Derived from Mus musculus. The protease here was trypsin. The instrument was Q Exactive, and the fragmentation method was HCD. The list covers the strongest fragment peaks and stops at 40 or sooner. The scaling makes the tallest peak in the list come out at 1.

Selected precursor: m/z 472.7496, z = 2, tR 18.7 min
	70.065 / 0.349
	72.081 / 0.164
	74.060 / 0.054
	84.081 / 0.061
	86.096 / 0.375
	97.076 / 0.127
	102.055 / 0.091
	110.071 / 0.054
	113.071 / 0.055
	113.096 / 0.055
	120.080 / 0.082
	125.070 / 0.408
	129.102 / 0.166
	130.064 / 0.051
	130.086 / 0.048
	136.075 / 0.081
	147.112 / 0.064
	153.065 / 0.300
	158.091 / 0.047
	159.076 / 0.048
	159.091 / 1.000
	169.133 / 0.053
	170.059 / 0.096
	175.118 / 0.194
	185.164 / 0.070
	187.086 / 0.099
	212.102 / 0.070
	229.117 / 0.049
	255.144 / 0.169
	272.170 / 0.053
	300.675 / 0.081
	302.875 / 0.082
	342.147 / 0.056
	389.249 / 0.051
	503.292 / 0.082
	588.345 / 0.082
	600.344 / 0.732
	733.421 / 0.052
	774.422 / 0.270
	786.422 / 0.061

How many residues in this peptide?
A total of 8 residues.

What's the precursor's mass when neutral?
The expression (m/z − 1.00728) × 2 evaluates to 943.485 Da.

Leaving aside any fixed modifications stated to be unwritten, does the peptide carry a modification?
No reportable modification.

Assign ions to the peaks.
70.07 imm P | 74.06 imm T | 86.10 imm L/I | 158.09 y1-NH3 | 159.08 b2 | 159.09 imm W | 175.12 y1 | 212.10 PN internal | 300.68 y5^2 | 389.25 y3 | 503.29 y4 | 600.34 y5 | 786.42 y6

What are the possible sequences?
GTWPNITR [99%]

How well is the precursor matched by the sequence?
We calculate m/z 472.7511, so the error is -3.1 ppm.

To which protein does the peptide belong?
Putative mitochondrial transporter UCP3 (Ucp3, P56501), residues 177 to 184.

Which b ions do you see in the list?
b2.